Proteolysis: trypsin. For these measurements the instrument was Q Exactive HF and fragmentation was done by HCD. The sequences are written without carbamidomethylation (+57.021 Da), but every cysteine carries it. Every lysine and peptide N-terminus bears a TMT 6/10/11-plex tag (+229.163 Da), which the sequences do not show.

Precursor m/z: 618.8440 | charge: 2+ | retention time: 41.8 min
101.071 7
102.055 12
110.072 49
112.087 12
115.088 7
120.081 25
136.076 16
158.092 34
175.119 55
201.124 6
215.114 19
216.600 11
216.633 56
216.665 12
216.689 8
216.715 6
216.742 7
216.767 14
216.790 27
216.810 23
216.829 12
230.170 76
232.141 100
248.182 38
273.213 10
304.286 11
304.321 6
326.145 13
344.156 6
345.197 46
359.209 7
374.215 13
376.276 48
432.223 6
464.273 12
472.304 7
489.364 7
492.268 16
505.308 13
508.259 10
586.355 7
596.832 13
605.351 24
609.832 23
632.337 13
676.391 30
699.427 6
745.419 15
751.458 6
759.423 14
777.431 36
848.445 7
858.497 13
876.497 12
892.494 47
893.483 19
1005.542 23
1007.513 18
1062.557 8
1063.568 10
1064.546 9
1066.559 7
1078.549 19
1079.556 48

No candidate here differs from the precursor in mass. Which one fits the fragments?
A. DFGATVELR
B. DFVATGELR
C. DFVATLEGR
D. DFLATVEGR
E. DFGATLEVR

DFLATVEGR, listed as D. Ion types: b and y; matched: 6 for A, 6 for B, 9 for C, 13 for D and 6 for E.

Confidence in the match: almost certain, 99%
Peak labels: y2 232.141; tag ion 230.170; y1 175.119; y8 892.494; b1 345.197; b5 777.431; y1-NH3 158.092; b4 676.391; Imm-F 120.081; b3 605.351; precursor-H2O^2 609.832; b7 1005.542; y2-NH3 215.114; b2 492.268; y7 745.419; b5-H2O 759.423; y6 632.337; b6-H2O 858.497; Imm-E 102.055; Imm-R-NH3 112.087; a2 464.273; b6 876.497; b8 13C 1063.568; b8 1062.557; y3-NH3 344.156; TV internal 201.124